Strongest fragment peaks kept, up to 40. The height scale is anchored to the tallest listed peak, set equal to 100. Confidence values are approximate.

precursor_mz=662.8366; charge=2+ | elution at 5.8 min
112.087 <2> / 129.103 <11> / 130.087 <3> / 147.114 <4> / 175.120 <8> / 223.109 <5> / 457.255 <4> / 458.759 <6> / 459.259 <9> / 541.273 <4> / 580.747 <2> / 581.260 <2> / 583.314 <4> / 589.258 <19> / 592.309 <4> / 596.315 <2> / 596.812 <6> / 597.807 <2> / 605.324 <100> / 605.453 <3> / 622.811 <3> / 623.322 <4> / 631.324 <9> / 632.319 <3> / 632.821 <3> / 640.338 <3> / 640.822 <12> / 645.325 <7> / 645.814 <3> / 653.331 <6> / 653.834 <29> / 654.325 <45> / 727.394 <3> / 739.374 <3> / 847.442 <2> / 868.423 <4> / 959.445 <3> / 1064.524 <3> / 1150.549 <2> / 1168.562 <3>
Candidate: DKGREFGTTTGR
Confidence in the match: high, 99%
PTMs: none
Chemical formula: C54H89N19O20
Matched intensity: 62%
Cleavages seen: 6 of 11
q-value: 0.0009
Protein: Adenylosuccinate synthetase (purA, A0A8S0WE23)
Taxon: Acididesulfobacillus acetoxydans
Measured neutral mass: 1323.659 Da
Interpreted peaks:
175.120 y1+ +R
592.309 y6+
739.374 y7+ +F
868.423 y8+ +E
541.273 y10++ +GR
605.324 y11++ +K
457.255 b4+
1150.549 b11+
1064.524 y10-NH3+
596.315 y11-H2O++
596.812 y11-NH3++
653.834 p-H2O++
654.325 p-NH3++
112.087 imm. R-NH3

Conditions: The specimen is from Acididesulfobacillus acetoxydans. The peptides come from proteins digested with trypsin. The measurements used Orbitrap Exploris 480 as the mass spectrometer and HCD for fragmentation.